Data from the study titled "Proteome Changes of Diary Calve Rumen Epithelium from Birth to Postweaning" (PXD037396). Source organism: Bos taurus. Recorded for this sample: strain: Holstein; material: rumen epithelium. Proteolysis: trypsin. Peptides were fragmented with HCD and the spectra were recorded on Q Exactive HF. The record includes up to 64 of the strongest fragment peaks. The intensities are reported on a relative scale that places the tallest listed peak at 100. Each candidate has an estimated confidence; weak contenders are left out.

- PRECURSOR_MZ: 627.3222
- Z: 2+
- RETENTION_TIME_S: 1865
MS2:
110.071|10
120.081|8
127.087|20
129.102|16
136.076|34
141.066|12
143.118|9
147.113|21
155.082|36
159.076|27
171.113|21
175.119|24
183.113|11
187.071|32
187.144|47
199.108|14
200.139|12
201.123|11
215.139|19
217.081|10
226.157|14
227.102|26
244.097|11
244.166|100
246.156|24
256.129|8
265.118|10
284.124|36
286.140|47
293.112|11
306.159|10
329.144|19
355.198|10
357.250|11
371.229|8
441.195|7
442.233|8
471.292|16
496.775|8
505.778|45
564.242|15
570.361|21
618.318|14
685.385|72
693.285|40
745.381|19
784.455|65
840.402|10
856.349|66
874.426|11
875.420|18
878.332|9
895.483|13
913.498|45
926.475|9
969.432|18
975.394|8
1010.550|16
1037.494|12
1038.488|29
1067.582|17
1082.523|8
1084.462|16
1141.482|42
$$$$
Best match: GEGPEVDVNLPK - 0.99
Chemical formula: C54H88N14O20 | Calculated monoisotopic mass: 1252.6299 Da | Precursor error: -0.1 ppm | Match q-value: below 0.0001 | Protein match: AHNAK nucleoprotein (AHNAK, A0A3Q1NE82) | Protein's organism: Bos taurus | Order taken from the database: G1-E2
Assigned peaks: y1-H2O 129.102, y1 147.113, a2 159.076, b2 187.071, y2-H2O 226.157, y2 244.166, internal EGP 284.124, internal DVN 329.144, y3 357.250, internal PEVD 441.195, internal DVNL 442.233, y4 471.292, y9-H2O 2+ 496.775, y9 2+ 505.778, y5 570.361, precursor-H2O 2+ 618.318, y6 685.385, y7 784.455, y8-H2O 895.483, y8 913.498, y9 1010.550, y10 1067.582
Likely interfering peptide: LGDLYEEEMR, charge 2, m/z 627.79; its peaks: b2 171.113, y1 175.119, b3 286.140, y2 306.159, y4 564.242, y5 693.285, y6 856.349, y7 969.432, y8 1084.462, y9 1141.482